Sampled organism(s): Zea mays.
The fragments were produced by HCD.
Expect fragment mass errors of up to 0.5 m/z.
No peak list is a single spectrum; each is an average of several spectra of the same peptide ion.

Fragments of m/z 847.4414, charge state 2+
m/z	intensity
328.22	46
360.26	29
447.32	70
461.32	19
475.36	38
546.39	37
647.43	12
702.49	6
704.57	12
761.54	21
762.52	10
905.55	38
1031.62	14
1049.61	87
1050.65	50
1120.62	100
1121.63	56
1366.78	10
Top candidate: VDIFVAGSGSGGTVSGVGK, very high
Chemical formula: C73H120N20O26
Theoretical neutral mass: 1692.8683 Da
Backbone bonds with an ion: 12 of 18
Stretches of unproven order: V1-I3, G9-S10, G16-K19
Fragment matches: y4 = 360.26 | y5 = 447.32 | y6 = 546.39 | y7 = 647.43 | y8 = 704.57 | y9 = 761.54 | y11 = 905.55 | y13 = 1049.61 | y14 = 1120.62 | y16 = 1366.78 | b3 = 328.22 | b4 = 475.36 | b7 = 702.49 | y13-18 = 1031.62 | y9 isotope = 762.52 | y13 isotope = 1050.65 | y14 isotope = 1121.63